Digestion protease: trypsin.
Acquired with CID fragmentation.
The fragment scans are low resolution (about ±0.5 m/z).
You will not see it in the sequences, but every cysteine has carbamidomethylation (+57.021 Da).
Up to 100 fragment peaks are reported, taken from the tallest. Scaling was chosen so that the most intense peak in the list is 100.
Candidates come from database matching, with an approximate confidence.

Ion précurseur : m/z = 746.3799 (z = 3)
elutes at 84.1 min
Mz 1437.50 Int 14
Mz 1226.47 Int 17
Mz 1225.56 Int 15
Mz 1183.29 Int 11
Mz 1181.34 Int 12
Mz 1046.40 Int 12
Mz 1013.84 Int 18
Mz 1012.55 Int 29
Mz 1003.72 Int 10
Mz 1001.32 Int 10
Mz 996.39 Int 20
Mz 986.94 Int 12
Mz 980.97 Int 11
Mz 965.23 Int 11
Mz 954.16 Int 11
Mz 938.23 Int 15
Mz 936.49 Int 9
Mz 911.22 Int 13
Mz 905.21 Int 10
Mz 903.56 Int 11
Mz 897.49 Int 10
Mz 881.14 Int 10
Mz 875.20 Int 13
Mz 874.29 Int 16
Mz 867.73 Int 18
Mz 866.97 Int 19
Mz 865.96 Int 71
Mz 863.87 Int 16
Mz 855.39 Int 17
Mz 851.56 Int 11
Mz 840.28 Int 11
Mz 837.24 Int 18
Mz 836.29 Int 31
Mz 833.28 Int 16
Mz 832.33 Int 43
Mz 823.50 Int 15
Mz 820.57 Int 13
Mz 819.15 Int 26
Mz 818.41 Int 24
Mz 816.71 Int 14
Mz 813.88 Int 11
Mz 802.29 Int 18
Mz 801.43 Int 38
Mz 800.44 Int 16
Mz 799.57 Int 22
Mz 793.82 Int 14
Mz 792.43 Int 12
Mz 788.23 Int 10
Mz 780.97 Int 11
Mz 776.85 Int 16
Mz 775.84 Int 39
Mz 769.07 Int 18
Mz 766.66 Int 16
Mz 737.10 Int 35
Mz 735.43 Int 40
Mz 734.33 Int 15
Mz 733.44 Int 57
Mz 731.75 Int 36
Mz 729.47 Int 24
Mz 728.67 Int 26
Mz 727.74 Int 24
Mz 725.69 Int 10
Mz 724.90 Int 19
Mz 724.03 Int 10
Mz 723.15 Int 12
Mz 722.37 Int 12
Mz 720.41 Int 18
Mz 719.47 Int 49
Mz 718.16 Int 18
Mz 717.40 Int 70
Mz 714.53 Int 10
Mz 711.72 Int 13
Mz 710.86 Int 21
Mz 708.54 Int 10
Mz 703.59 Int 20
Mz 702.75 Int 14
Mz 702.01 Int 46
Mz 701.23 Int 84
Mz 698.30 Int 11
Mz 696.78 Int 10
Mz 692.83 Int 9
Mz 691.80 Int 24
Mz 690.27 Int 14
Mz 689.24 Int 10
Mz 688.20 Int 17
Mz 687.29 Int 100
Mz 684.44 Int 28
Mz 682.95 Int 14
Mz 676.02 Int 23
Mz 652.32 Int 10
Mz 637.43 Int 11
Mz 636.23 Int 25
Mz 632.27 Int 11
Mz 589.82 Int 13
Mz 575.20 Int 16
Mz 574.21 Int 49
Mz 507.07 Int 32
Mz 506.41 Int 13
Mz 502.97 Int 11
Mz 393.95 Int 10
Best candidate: VFFIESICNDPDIIAENIK
Probability correct: 99%
PTMs: only the fixed ones
Molecular formula: C101H157N23O32S
Theoretical neutral mass: 2236.1086 Da
Share of listed intensity explained: 34%
Backbone bonds with an ion: 8 of 18
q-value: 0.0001
Observed mass: 2236.118 Da
Order taken from the database: V1-I4, S6-I7, N9-D10, P11-D12, A15-K19
Identified fragments:
mz,ion
507.07,y9++ or b4
574.21,y5
575.20,y5 isotope
636.23,b5
687.29,y6
688.20,y6 isotope
701.23,y12++
719.47,b12++
775.84,b13++
800.44,y7
801.43,y14++
832.33,b14++
836.29,b7
837.24,b7 isotope
865.96,y15++
996.39,b8
1012.55,y9
1225.56,b10
1437.50,b12